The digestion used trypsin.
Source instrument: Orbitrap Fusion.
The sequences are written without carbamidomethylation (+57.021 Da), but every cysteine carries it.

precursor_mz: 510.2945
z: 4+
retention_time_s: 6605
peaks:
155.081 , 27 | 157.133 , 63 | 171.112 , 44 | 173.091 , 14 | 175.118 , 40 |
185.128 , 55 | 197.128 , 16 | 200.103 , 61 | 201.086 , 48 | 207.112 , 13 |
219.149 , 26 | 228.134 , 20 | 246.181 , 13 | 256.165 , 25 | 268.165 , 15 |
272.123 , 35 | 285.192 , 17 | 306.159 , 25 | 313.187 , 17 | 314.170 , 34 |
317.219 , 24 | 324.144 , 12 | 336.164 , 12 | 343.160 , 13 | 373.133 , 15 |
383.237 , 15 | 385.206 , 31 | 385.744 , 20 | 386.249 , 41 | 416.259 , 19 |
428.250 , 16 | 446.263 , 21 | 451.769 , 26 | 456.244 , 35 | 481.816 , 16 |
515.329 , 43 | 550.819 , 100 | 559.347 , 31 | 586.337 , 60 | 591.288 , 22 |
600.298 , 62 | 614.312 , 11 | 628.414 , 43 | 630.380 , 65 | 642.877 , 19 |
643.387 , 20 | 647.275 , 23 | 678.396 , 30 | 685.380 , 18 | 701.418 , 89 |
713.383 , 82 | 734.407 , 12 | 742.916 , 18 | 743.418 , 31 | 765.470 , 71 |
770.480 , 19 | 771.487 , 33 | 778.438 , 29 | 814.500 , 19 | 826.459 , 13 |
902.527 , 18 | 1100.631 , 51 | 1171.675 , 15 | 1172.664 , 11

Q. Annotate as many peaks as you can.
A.
171.112 b2
175.118 y1
200.103 internal-GAA
228.134 b3
256.165 internal-AAL
272.123 internal-AEA
313.187 internal-LGAA
314.170 internal-LAE
336.164 internal-PTH
383.237 y7²⁺
385.206 internal-ALAE
416.259 y4
451.769 y8²⁺
515.329 y5
550.819 y10²⁺
586.337 y11²⁺
628.414 y6
642.877 y12²⁺
678.396 y13²⁺
685.380 internal-PTHHIV
734.407 y14-NH3²⁺
742.916 y14²⁺
743.418 y14²⁺ isotope
765.470 y7
778.438 y15²⁺
826.459 y16-NH3²⁺
902.527 y8
1100.631 y10
1171.675 y11

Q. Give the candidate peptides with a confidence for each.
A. GLGAALAEALAPTHHIVAVAR
ID confidence: near certain
Not ruled out: none

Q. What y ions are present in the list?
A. y1, y4, y5, y6, y7, y8, y10, y11, y12, y13, y14 and y15.

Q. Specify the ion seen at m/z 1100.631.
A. The peak at m/z 1100.631 belongs to y10, i.e. the last 10 residues (PTHHIVAVAR), charge 1+.

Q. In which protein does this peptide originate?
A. Oxidoreductase, short-chain dehydrogenase/reductase family (SPO2679, Q5LQ17, Ruegeria pomeroyi), residues 16 to 36.